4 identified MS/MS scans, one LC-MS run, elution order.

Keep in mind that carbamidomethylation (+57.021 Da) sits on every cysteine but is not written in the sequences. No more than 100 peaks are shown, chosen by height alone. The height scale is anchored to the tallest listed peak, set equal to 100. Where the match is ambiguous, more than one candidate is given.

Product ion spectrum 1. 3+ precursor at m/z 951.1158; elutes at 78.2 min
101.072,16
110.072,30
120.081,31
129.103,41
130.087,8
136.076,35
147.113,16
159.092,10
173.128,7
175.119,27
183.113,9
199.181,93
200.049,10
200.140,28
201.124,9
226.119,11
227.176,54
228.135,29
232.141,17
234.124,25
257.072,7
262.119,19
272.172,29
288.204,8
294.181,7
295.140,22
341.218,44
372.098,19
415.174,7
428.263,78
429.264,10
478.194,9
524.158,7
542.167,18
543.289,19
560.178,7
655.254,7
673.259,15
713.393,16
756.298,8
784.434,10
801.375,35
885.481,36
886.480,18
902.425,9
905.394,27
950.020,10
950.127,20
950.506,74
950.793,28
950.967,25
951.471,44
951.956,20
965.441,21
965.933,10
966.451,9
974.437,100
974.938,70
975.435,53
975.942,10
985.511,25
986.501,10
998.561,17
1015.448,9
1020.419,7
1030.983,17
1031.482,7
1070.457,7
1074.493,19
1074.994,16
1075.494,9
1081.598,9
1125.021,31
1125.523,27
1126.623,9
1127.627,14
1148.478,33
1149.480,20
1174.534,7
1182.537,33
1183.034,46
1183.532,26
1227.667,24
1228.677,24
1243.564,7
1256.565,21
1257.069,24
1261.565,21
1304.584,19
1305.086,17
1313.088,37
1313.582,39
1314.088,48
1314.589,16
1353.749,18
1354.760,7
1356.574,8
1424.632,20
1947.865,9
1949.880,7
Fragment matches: 974.437 y17²⁺; 199.181 a2; 974.938 y17²⁺ 13C; 227.176 b2; 975.435 y17²⁺ 13C2; 1314.088 y23²⁺ 13C2; 1183.034 y21²⁺ 13C; 341.218 b3; 1313.582 y23²⁺ 13C; 1313.088 y23²⁺; 136.076 imm(Y); 1148.478 y10; 1182.537 y21²⁺; 120.081 imm(F); 1125.021 y20²⁺; 110.072 imm(H); 228.135 internal IN; 200.140 internal IN-CO; 175.119 y1; 905.394 y7; 1125.523 y20²⁺ 13C; 1183.532 y21²⁺ 13C2; 234.124 internal NF-CO; 965.441 y17-H2O²⁺; 1261.565 y11; 1149.480 y10 13C; 1424.632 y12; 1304.584 y23-NH3²⁺; 262.119 internal NF; 1074.493 y19²⁺; 232.141 y2; 1305.086 y23-NH3²⁺ 13C; 1030.983 y18²⁺; 1314.589 y23²⁺ 13C3; 1074.994 y19²⁺ 13C; 975.942 y17²⁺ 13C3; 1947.865 y17; 201.124 internal SL; 1075.494 y19²⁺ 13C2; 183.113 internal SL-H2O; 478.194 internal NFDT; 1020.419 y8; 1031.482 y18²⁺ 13C; 1243.564 y11-H2O; 173.128 internal SL-CO
Top hit: IINFDTSLPTSHTYLGADMEEFHGR
Chance of being right: 99%
Competing matches: none in contention
Molecular formula: C126H187N33O41S | Precursor mass error: -1.0 ppm | Matched intensity: 56% | Protein's organism: Homo sapiens | Measured neutral mass: 2850.326 Da

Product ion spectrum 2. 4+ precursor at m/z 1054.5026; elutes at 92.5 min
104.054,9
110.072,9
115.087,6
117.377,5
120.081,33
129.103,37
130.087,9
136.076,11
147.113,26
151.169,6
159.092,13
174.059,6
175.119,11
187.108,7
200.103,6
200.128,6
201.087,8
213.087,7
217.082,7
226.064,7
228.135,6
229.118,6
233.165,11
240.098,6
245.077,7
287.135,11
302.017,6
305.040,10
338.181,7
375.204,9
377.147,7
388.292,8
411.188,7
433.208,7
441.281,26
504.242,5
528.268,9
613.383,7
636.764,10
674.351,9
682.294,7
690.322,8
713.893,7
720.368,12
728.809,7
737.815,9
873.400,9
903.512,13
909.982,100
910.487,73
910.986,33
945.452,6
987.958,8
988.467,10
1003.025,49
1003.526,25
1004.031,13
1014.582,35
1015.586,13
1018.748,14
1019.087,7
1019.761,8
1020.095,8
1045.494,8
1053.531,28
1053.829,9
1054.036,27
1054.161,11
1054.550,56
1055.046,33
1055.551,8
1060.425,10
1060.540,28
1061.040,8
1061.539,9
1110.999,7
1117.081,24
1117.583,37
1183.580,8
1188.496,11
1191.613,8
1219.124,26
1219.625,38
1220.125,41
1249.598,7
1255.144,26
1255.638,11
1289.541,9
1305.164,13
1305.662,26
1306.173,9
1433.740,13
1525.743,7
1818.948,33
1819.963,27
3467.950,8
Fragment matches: 909.982 y17²⁺; 910.487 y17²⁺ 13C; 1003.025 y18²⁺; 1220.125 y22²⁺ 13C2; 1219.625 y22²⁺ 13C; 1117.583 y20²⁺ 13C; 129.103 y1-H2O; 1818.948 y17; 120.081 imm(F); 910.986 y17²⁺ 13C2; 1060.540 y19²⁺; 1819.963 y17 13C; 1219.124 y22²⁺; 1305.662 y24²⁺ 13C; 441.281 b4; 147.113 y1; 1003.526 y18²⁺ 13C; 1117.081 y20²⁺; 1305.164 y24²⁺; 159.092 imm(W); 1004.031 y18²⁺ 13C2; 903.512 y8; 287.135 internal QTG; 1188.496 b10; 636.764 b11-NH3²⁺; 1060.425 b9; 1289.541 b11; 1061.539 y19²⁺ 13C2; 737.815 b13²⁺; 104.054 imm(M); 1306.173 y24²⁺ 13C2; 130.087 y1-NH3; 388.292 y3; 1061.040 y19²⁺ 13C; 728.809 b13-H2O²⁺; 229.118 internal ID; 228.135 internal QV; 200.103 internal QA
Top hit: KQAIDDDCNQTGQMTAGFLDWPQGTFASQVTLEGDKLK at M+1
Chance of being right: 90%
Competing matches: none in contention
Molecular formula: C181H281N49O63S2 | Matched intensity: 58% | Protein's organism: Homo sapiens | Measured neutral mass: 4213.981 Da (M+1 peak)
Further peaks fit a co-eluting peptide: AVFDQIIELQNAQDAIYR [z=2] - 175.119 y1; 338.181 y2; 433.208 b4; 674.351 b6; 1191.613 y10; 1433.740 y12

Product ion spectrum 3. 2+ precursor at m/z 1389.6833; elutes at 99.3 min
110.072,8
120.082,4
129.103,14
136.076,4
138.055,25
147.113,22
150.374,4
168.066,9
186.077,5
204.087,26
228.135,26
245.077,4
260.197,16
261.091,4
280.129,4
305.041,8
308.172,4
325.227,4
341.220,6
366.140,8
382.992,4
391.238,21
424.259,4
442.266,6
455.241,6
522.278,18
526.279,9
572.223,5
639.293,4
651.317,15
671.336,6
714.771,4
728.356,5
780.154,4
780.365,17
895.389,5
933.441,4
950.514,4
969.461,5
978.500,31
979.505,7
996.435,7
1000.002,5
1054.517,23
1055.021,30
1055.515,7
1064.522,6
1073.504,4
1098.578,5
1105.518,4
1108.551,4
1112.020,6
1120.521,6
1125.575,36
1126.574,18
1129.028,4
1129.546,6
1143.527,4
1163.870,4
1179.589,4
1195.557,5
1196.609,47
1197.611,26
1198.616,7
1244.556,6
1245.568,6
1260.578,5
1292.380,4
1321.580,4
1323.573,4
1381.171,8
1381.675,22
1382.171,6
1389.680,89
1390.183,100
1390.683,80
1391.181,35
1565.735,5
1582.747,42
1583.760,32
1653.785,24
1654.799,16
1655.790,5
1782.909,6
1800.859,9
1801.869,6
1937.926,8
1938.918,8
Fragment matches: 1390.183 precursor²⁺ 13C; 1389.680 precursor²⁺; 1390.683 precursor²⁺ 13C2; 1196.609 b11; 1582.747 y13; 1125.575 b10; 1391.181 precursor²⁺ 13C3; 1583.760 y13 13C; 978.500 b9; 1055.021 y18²⁺ 13C; 228.135 b2; 1197.611 b11 13C; 1653.785 y14; 1054.517 y18²⁺; 147.113 y1; 1381.675 precursor-NH3²⁺ 13C; 391.238 y3; 522.278 y4; 1126.574 b10 13C; 780.365 y6; 260.197 y2; 1654.799 y14 13C; 651.317 y5; 129.103 y1-H2O; 1800.859 y15; 110.072 imm(H); 1937.926 y16; 1381.171 precursor-NH3²⁺; 1938.918 y16 13C; 1055.515 y18²⁺ 13C2; 979.505 b9 13C; 996.435 y8; 1198.616 b11 13C2; 341.220 b3; 442.266 b4; 1064.522 b19²⁺; 1120.521 b20-NH3²⁺; 1245.568 y10 13C; 1382.171 precursor-NH3²⁺ 13C2; 1801.869 y15 13C; 1244.556 y10; 671.336 b6; 455.241 internal GIHF; 1112.020 y19²⁺; 1782.909 b16; 1000.002 b18²⁺; 728.356 b7; 895.389 y7; 1655.790 y14 13C2; 969.461 y16²⁺; 1565.735 y13-NH3; 308.172 internal GIH; 424.259 b4-H2O; 120.082 imm(F); 261.091 internal EM; 1179.589 b11-NH3; 1108.551 b10-NH3; 245.077 internal DE
Top hit: LNITNN[Deamidated]GIHFAPLQTFTDEEMMIK
Chance of being right: 98%
Competing matches: none in contention
Molecular formula: C123H192N30O39S2 | Precursor mass error: +4.2 ppm | Matched intensity: 84% | Protein's organism: Homo sapiens | Measured neutral mass: 2777.352 Da

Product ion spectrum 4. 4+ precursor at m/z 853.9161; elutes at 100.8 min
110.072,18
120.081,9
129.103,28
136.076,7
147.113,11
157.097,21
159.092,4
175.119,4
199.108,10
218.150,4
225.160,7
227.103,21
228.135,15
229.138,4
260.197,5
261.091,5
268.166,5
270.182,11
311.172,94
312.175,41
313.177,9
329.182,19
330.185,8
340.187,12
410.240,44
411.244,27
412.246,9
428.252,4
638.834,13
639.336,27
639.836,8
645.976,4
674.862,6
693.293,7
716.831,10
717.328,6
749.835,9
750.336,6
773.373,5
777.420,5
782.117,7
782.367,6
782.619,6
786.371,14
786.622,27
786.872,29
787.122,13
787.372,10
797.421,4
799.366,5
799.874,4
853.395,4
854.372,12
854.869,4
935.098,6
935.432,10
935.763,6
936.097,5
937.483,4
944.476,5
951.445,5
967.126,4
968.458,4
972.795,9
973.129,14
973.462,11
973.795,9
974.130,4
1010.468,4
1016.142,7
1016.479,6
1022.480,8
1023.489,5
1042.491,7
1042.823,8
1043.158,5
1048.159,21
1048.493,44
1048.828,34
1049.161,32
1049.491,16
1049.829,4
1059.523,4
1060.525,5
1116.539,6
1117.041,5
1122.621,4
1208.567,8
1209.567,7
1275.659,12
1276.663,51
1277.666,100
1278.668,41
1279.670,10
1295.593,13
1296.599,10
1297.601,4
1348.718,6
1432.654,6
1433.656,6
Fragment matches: 1048.493 y27³⁺ 13C; 1048.828 y27³⁺ 13C2; 1049.161 y27³⁺ 13C3; 786.872 y27⁴⁺ 13C2; 129.103 a2; 786.622 y27⁴⁺ 13C; 157.097 b2; 1048.159 y27³⁺; 110.072 imm(H); 786.371 y27⁴⁺; 973.129 y25³⁺ 13C; 787.122 y27⁴⁺ 13C3; 1295.593 y11; 340.187 internal LPE; 973.462 y25³⁺ 13C2; 147.113 y1; 270.182 b3; 935.432 y24³⁺ 13C; 1296.599 y11 13C; 716.831 y12²⁺; 120.081 imm(F); 973.795 y25³⁺ 13C3; 972.795 y25³⁺; 1208.567 y10; 1022.480 y9; 1209.567 y10 13C; 935.763 y24³⁺ 13C2; 935.098 y24³⁺; 1433.656 y12 13C; 1432.654 y12; 717.328 y12²⁺ 13C; 951.445 y8; 260.197 y2; 773.373 y13²⁺; 936.097 y24³⁺ 13C3; 1023.489 y9 13C; 159.092 imm(W); 1297.601 y11 13C2
Top hit: GVLPELFQCHGTADELVLHSWAEETNSMLK at M+1
Chance of being right: 90%
Competing matches: none in contention
Molecular formula: C150H231N39O48S2 | Matched intensity: 38% | Protein's organism: Homo sapiens | Measured neutral mass: 3411.635 Da (M+1 peak)

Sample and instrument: The sample was obtained from Homo sapiens. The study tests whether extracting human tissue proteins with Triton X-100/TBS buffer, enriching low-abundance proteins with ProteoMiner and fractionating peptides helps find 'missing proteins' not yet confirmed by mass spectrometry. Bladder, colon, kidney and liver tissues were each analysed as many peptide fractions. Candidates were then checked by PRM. Sample details: material: kidney tissue; method: LC-MS/MS, Q Exactive HF. Ions fragmented via HCD.